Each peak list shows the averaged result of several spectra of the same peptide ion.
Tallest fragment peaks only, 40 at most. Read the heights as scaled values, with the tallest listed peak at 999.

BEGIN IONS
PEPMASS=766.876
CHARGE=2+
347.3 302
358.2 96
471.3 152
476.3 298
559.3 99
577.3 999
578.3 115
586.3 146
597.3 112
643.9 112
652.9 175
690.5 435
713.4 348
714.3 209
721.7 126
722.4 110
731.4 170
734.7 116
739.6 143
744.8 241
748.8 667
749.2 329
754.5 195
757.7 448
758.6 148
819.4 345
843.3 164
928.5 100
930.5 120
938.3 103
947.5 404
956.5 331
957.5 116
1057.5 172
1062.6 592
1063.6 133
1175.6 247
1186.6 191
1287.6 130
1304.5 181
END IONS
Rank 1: VEELDQEITETAR [0.99]
PTMs: none
Elemental formula: C63H105N17O27
Calculated monoisotopic mass: 1531.7366 Da
Matched intensity: 67%
Cleavages seen: 10 of 12
Protein's organism: Schizosaccharomyces pombe
Stretches of unproven order: V1-E2, A12-R13
Peak identities: {"347.3": "y3", "476.3": "y4", "577.3": "y5", "690.5": "y6", "819.4": "y7", "947.5": "y8", "1062.6": "y9", "1175.6": "y10", "652.9": "y11^2", "358.2": "b3", "471.3": "b4", "586.3": "b5", "843.3": "b7", "956.5": "b8", "1057.5": "b9", "1186.6": "b10", "1287.6": "b11", "559.3": "y5-H2O", "930.5": "y8-NH3", "643.9": "y11-H2O^2", "928.5": "a8", "757.7": "parent-H2O^2", "578.3": "y5 isotope", "957.5": "b8 isotope", "1063.6": "y9 isotope"}

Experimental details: The biological source of the sample is Schizosaccharomyces pombe. Fragmentation technique: CID. Fragment tolerance: 0.5 m/z.